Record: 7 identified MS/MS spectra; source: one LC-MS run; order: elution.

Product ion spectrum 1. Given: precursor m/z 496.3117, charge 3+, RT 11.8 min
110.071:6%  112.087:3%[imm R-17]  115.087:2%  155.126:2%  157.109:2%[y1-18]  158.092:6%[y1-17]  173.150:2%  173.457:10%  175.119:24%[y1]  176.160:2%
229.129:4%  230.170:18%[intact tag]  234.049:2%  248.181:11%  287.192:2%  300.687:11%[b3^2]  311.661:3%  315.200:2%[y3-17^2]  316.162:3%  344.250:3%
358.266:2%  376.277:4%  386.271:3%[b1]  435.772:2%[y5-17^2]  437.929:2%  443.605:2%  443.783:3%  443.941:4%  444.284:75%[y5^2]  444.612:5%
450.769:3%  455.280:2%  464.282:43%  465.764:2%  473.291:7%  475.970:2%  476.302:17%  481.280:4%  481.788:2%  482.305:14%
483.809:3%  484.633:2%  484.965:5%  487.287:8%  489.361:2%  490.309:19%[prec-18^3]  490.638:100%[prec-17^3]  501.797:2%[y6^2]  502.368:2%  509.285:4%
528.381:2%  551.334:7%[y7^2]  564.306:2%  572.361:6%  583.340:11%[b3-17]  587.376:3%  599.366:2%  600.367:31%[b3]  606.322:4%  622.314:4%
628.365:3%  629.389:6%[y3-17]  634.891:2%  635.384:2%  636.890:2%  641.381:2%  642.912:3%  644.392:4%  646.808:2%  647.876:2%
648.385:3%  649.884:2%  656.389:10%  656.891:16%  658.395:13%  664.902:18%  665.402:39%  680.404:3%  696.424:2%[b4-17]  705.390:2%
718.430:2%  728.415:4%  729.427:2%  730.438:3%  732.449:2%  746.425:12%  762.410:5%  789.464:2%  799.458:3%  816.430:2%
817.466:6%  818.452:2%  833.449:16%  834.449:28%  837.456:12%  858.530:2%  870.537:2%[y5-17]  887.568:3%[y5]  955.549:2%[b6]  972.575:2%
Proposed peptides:
* [+229.1629]-RVDIQNK[+229.1629]R: 95%
Modifications: a TMT 6/10/11-plex tag on the N-terminus and a TMT 6/10/11-plex tag on K7; Formula: C58[13C]8H117N19[15N]2O17; Bond coverage: 5 of 7

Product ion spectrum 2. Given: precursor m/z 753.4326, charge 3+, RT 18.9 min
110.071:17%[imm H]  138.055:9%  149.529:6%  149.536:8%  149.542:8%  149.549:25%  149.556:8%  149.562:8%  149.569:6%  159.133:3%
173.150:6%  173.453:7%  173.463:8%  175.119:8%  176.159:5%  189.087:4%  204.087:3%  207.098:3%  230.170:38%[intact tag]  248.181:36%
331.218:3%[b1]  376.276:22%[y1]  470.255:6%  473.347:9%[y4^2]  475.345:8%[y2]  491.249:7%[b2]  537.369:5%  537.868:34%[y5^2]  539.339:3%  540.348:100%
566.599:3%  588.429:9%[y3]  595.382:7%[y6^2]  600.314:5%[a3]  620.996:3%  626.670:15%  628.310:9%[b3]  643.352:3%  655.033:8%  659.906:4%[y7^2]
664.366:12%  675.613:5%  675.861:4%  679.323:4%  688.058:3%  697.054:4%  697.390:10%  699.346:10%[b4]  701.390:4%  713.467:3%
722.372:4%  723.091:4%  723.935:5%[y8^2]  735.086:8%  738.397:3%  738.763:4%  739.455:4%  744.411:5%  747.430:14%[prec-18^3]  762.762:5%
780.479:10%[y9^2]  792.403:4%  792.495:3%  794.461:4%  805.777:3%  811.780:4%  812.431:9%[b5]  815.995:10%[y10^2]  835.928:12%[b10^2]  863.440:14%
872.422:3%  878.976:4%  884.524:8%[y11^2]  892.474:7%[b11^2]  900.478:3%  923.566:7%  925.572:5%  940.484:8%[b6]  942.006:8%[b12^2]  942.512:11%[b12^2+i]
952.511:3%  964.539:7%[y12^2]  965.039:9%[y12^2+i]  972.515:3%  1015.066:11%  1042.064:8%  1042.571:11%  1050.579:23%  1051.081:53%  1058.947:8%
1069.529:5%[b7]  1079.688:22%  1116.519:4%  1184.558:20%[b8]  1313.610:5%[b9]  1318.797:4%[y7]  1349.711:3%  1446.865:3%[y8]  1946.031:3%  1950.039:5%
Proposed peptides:
* [+229.1629]-TC[+57.0215]HALQEDEK[+229.1629]LVK[+229.1629]: 99%
Modifications: a TMT 6/10/11-plex tag on the N-terminus, carbamidomethylation on C2, a TMT 6/10/11-plex tag on K10 and a TMT 6/10/11-plex tag on K13; Formula: C90[13C]12H171N22[15N]3O29S; Bond coverage: 12 of 12

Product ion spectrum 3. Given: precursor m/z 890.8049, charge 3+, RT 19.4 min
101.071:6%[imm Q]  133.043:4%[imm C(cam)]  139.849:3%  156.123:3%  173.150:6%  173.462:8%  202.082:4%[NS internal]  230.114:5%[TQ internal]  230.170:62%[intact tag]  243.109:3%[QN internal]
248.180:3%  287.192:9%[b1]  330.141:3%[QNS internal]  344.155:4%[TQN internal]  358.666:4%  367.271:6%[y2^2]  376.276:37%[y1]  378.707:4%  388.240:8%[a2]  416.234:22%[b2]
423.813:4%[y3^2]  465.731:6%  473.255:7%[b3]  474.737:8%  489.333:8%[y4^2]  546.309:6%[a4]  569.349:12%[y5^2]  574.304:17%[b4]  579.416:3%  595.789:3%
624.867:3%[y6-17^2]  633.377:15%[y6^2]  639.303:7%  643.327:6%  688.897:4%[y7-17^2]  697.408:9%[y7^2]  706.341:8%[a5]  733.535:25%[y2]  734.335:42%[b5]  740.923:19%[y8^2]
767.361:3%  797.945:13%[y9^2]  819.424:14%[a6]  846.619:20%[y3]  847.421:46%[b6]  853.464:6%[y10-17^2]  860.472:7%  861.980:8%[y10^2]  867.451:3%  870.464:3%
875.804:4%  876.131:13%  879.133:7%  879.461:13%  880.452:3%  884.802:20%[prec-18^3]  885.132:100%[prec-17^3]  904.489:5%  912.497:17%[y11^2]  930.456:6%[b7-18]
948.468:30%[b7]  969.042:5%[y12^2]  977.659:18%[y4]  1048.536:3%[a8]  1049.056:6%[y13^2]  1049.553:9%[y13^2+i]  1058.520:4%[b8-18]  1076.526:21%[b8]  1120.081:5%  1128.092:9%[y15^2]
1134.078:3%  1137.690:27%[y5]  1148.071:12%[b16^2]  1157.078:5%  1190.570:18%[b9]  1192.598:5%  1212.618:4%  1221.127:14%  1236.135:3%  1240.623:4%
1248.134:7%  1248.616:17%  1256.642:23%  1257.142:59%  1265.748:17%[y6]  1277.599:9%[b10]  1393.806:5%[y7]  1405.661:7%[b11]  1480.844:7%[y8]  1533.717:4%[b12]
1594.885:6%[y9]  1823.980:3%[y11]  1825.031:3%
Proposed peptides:
* [+229.1629]-GEGTC[+57.0215]ITQNSQQC[+57.0215]MLK[+229.1629]K[+229.1629]: 99%
Modifications: a TMT 6/10/11-plex tag on the N-terminus, carbamidomethylation on C5, carbamidomethylation on C13, a TMT 6/10/11-plex tag on K16 and a TMT 6/10/11-plex tag on K17; Formula: C102[13C]12H195N28[15N]3O35S3; Bond coverage: 16 of 16

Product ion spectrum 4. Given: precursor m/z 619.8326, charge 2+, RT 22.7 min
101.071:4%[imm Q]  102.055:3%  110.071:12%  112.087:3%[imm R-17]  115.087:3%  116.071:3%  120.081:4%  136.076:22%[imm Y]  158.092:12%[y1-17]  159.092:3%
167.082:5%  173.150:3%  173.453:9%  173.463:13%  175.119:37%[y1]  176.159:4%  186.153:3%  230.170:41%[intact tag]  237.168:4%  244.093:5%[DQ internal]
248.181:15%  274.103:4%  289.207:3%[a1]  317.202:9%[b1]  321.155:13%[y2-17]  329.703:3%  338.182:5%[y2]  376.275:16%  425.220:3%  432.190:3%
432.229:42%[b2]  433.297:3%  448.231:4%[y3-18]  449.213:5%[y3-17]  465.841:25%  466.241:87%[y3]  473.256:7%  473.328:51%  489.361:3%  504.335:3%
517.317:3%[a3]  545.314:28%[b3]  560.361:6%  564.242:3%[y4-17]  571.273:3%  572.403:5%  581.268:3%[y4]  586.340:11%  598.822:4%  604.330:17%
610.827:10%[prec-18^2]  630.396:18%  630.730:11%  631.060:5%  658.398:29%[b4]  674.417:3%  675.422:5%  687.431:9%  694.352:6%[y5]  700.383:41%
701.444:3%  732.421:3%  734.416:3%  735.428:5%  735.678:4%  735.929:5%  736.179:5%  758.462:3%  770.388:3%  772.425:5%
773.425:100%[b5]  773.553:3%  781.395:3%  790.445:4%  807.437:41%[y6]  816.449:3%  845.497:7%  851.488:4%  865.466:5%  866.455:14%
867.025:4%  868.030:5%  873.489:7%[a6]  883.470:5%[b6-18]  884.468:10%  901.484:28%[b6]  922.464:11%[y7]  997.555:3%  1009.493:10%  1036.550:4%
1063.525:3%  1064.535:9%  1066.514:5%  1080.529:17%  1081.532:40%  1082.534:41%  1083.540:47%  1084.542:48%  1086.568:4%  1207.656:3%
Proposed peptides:
* [+229.1629]-SDLLDQYR: 99%
Modifications: a TMT 6/10/11-plex tag on the N-terminus; Formula: C51[13C]4H88N13[15N]O18; Bond coverage: 7 of 7

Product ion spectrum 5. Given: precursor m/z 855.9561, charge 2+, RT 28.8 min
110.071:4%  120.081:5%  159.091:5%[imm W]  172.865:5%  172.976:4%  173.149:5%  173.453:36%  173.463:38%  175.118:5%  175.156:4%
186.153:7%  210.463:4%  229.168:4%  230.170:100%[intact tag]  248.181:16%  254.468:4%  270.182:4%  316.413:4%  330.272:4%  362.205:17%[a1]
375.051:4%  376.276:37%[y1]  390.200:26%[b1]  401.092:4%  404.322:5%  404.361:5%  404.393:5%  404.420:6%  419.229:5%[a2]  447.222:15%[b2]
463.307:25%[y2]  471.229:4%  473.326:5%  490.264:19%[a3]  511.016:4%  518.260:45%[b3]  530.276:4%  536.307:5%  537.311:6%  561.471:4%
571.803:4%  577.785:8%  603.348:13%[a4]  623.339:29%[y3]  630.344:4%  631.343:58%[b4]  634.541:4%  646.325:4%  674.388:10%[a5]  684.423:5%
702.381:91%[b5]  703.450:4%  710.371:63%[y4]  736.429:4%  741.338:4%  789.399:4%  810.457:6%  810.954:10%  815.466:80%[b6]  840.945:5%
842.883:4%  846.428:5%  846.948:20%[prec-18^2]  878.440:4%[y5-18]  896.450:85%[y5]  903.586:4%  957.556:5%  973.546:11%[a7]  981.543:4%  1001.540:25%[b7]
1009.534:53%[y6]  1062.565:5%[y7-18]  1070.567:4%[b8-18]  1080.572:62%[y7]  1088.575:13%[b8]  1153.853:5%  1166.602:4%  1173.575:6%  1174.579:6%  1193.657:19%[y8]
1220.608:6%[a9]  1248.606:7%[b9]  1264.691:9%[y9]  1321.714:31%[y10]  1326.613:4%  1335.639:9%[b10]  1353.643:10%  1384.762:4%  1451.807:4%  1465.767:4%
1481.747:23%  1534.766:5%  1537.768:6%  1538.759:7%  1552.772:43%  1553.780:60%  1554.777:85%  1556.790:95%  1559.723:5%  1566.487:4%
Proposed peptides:
* [+229.1629]-C[+57.0215]GALALWSC[+57.0215]SK[+229.1629]: 99%
Modifications: a TMT 6/10/11-plex tag on the N-terminus, carbamidomethylation on C1, carbamidomethylation on C9 and a TMT 6/10/11-plex tag on K11; Formula: C69[13C]8H125N17[15N]2O20S2; Bond coverage: 10 of 10

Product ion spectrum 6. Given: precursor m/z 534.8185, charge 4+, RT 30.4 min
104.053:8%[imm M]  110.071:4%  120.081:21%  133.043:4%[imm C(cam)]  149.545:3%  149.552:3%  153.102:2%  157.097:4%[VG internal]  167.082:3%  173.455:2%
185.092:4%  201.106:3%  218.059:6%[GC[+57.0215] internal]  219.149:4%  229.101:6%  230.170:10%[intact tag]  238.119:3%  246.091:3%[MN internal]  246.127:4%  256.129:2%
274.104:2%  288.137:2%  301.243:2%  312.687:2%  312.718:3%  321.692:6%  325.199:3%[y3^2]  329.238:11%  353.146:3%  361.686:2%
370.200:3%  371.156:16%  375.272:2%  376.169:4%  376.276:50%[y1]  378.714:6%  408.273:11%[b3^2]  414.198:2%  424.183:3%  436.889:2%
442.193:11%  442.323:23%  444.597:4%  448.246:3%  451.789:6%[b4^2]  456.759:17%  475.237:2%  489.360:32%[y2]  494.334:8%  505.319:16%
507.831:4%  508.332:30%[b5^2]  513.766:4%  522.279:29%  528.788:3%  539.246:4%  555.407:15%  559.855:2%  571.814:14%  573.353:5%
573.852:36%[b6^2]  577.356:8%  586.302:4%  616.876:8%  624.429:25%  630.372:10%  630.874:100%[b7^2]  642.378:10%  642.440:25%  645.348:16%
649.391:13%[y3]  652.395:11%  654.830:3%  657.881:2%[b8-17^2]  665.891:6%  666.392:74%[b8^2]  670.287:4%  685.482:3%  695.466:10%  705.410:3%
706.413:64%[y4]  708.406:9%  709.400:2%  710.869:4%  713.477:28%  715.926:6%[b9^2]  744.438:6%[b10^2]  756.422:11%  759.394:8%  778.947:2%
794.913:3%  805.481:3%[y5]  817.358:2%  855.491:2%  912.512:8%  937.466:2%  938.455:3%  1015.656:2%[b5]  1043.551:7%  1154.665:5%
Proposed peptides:
* [+229.1629]-K[+229.1629]IDSLMNAVGC[+57.0215]LK[+229.1629]: 99%
Modifications: a TMT 6/10/11-plex tag on the N-terminus, a TMT 6/10/11-plex tag on K1, carbamidomethylation on C11 and a TMT 6/10/11-plex tag on K13; Formula: C85[13C]12H169N20[15N]3O25S2; Bond coverage: 10 of 12

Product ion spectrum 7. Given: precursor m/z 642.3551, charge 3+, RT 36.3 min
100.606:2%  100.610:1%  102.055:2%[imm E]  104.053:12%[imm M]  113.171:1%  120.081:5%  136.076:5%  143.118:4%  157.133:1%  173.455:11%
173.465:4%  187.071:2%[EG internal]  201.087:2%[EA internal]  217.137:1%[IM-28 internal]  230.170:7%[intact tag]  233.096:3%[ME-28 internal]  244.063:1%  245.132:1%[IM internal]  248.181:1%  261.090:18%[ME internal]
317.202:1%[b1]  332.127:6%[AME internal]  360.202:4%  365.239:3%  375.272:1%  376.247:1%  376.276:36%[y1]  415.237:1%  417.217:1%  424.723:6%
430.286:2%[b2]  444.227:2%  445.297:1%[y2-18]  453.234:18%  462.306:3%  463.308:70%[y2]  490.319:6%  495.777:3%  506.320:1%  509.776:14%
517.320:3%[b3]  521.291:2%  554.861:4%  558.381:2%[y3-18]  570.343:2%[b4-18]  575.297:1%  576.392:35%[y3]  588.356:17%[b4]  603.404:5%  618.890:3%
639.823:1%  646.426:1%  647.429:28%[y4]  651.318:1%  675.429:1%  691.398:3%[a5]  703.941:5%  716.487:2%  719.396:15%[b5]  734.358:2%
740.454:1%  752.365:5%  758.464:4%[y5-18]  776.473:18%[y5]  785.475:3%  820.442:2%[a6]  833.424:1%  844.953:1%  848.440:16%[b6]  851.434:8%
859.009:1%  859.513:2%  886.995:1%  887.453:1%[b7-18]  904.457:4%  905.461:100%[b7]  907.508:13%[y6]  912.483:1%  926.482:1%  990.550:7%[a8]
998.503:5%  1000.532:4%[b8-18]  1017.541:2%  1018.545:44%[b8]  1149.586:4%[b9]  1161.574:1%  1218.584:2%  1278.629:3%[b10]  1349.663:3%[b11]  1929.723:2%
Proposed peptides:
* [+229.1629]-SISAMEGIMEALSK[+229.1629]: 99%
Modifications: a TMT 6/10/11-plex tag on the N-terminus and a TMT 6/10/11-plex tag on K14; Formula: C77[13C]8H147N17[15N]2O26S2; Bond coverage: 13 of 13

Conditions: Sample source (organism): Homo sapiens. Recorded for this sample: material: sperm from semen; clinical group: normal. Proteolysis: trypsin. Instrument and fragmentation method: Orbitrap Fusion, HCD.